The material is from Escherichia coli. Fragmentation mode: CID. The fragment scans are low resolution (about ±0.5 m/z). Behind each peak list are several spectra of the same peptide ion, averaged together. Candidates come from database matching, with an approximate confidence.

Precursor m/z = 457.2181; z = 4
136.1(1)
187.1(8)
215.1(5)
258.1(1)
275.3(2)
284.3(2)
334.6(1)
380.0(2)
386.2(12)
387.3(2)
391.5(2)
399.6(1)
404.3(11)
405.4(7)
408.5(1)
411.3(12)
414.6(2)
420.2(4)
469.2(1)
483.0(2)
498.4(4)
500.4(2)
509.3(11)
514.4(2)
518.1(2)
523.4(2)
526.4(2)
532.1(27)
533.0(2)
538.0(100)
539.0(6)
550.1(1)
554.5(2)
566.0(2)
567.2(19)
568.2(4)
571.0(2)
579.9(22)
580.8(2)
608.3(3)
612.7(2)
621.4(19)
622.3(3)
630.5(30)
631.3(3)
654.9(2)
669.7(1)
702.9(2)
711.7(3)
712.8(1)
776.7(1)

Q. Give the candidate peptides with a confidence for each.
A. DVFRPGHADYTYEQK
Assignment confidence: 99%

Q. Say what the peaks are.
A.
187.1,a2
215.1,b2
284.3,y4++
386.2,y3-H2O
387.3,y3-H2O isotope
404.3,y3
498.4,b9++
509.3,y8++
532.1,y13-H2O+++
538.0,y13+++
567.2,y4
568.2,y4 isotope
579.9,b10++
621.4,b11-H2O++
630.5,b11++
711.7,b12++